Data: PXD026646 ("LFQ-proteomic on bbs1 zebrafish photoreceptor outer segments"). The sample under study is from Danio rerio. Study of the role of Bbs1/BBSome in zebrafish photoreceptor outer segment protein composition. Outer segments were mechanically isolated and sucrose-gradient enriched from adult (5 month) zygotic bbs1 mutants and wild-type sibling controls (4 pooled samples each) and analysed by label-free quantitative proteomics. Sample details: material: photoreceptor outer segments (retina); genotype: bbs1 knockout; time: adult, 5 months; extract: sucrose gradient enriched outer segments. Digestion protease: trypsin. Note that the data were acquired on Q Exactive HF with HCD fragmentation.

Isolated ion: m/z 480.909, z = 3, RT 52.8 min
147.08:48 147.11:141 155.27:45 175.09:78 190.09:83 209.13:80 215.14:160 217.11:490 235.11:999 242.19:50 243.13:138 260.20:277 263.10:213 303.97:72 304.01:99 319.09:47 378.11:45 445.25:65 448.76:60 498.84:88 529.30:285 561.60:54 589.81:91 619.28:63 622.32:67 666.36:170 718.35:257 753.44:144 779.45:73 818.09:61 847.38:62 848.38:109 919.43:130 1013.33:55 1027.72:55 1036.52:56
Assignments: y1+ at 147.11, y2+ at 260.20, y5+ at 529.30, y6+ at 666.36, y11++ at 589.81, b2+ at 263.10, y2-H2O+ at 242.19, y8-H2O++ at 445.25, a2+ at 235.11
Top hit: DFAAEQIHPGDLK
Est. probability: 0.99
Bonds covered: 5 of 12 | Source protein: Tyrosine--tRNA ligase, cytoplasmic (yars1, Q6TGS6) | Location: 298-310 | Protein's organism: Danio rerio | Precursor neutral mass: 1439.705 Da | Order not shown by the fragments: D1-F2, A3-I7, P9-D11